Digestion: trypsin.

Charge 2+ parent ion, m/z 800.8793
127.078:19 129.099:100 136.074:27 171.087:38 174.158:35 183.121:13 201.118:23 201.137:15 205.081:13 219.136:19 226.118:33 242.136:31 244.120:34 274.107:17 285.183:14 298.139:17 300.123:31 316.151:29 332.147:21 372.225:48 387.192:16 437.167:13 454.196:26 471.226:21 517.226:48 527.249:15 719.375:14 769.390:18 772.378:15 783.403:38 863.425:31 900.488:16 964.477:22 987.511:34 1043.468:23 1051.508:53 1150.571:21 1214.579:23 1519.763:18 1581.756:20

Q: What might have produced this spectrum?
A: LSDAYSTGSSLM[Oxidation]PQK
Confidence: near certain, 99%

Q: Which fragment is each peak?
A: 136.07: immonium Y, 298.14: b3-H2O, 316.15: b3, 372.23: y3, 387.19: b4, 437.17: internal SDAY, 719.38: y6, 863.43: y8, 964.48: y9, 987.51: y10-CH4SO, 1051.51: y10, 1150.57: y11-CH4SO, 1214.58: y11